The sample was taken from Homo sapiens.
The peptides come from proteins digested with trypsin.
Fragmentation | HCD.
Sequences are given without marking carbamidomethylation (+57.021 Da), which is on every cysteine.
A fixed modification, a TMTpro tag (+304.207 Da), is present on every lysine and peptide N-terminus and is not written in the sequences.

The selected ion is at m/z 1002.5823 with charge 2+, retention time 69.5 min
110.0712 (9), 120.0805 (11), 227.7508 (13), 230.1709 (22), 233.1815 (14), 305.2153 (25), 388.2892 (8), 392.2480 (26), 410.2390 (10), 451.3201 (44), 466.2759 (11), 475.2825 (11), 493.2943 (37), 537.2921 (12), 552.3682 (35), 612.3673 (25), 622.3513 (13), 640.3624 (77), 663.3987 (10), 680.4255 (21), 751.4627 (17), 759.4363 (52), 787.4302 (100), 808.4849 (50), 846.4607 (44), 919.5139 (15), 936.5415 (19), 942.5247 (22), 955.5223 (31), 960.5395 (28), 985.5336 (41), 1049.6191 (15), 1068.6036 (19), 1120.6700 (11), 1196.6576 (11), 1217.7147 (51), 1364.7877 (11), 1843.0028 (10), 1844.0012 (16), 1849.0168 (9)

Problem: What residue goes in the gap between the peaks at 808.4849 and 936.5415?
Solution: It works out to 128.0566, which fits glutamine (Q) (residue mass 128.0586).

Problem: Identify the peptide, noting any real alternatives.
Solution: {"STFFPALQGAQTK": 0.90}

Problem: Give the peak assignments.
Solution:
787.4302,b4
640.3624,b3
759.4363,a4
1217.7147,y9
808.4849,y5
451.3201,y1
493.2943,b2
552.3682,y2
955.5223,b6
392.2480,b1
612.3673,a3
305.2153,whole tag
680.4255,y3
1068.6036,b7
936.5415,y6
751.4627,y4
919.5139,y6-NH3
1049.6191,y7
622.3513,b3-H2O
1364.7877,y10
475.2825,b2-H2O
120.0805,immonium F
1120.6700,y8
1196.6576,b8
410.2390,int(PALQ)
663.3987,y3-NH3

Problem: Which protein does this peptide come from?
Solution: Tryptophan--tRNA ligase, cytoplasmic (WARS1, P23381), residues 337 to 349.

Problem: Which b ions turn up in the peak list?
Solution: b1, b2, b3, b4, b6, b7 and b8.